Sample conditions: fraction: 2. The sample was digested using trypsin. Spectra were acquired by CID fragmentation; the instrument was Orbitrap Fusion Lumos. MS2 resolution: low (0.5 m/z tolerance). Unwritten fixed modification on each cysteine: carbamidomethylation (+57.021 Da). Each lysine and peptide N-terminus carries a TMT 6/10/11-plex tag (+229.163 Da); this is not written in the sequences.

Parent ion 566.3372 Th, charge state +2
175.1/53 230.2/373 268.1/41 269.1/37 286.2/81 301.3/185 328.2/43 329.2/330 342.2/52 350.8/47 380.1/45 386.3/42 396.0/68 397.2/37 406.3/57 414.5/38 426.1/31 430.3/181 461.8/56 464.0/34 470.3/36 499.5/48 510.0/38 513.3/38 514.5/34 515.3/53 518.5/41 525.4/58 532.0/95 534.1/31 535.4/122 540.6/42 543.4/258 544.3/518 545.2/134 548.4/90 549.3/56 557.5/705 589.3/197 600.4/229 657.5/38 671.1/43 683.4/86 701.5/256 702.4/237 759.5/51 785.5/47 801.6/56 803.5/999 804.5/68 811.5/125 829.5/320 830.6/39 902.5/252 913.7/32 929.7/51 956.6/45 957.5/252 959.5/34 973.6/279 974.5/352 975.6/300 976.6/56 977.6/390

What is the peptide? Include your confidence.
{"VTLGTQQR": "firm, 99%"}

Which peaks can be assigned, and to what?
175.1: y(1) | 286.2: y(2)-NH3 or y(5)-H2O^2 | 301.3: a(1) | 329.2: b(1) | 430.3: b(2) | 525.4: b(3)-H2O | 543.4: b(3) | 557.5: precursor-H2O^2 | 589.3: y(5) | 600.4: b(4) | 683.4: b(5)-H2O | 701.5: b(5) | 702.4: y(6) | 785.5: y(7)-H2O | 803.5: y(7) | 804.5: y(7)+i | 811.5: b(6)-H2O | 829.5: b(6) | 830.6: b(6)+i | 957.5: b(7)